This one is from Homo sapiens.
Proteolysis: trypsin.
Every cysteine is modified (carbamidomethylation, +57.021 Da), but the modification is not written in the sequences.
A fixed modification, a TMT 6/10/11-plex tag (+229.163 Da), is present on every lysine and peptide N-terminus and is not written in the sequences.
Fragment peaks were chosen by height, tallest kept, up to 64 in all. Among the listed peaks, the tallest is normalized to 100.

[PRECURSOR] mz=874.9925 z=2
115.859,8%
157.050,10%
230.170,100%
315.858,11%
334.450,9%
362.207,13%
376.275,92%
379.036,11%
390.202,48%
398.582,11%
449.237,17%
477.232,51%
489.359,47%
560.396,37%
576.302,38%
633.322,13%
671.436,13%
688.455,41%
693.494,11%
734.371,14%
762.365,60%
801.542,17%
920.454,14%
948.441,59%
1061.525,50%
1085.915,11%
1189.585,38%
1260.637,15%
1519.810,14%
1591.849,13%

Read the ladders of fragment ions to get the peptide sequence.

The uncharged mass of the precursor at m/z 874.9925 (2+) is 1747.970 Da.

y series, read from the C-terminus, starting from water plus a proton (19.018):
y1 376.275: +357.257 = K(+229.16)
y2 489.359: +113.084 = L/I
y3 560.396: +71.037 = A
y4 688.455: +128.059 = Q
y5 801.542: +113.087 = L/I
MH+ minus the last y ion: 947.44 = a gap (residues unknown)

Reading the b ions from the N-terminus, with a proton (1.007) as the start:
b1 390.202: +389.195 = C(+57.02) with the terminal +229.16
b2 477.232: +87.030 = S
b3 576.302: +99.070 = V
b4 633.322: +57.020 = G
b5 762.365: +129.043 = E
b6 948.441: +186.076 = W
b7 1061.525: +113.084 = L/I
b8 1189.585: +128.060 = Q
Step from the final b ion to the whole peptide (MH+ - H2O): 541.38 = a gap (residues unknown)

The matched peptide reads CSVGEWLQAIK and has a calculated mass of 1747.970 Da. Note that the steps do not separate L from I.

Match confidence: 0.99
Peaks accounted for: 230.170: cleaved tag; 362.207: a1; 376.275: y1; 390.202: b1; 449.237: a2; 477.232: b2; 489.359: y2; 560.396: y3; 576.302: b3; 633.322: b4; 688.455: y4; 734.371: a5; 762.365: b5; 801.542: y5; 920.454: a6; 948.441: b6; 1061.525: b7; 1189.585: b8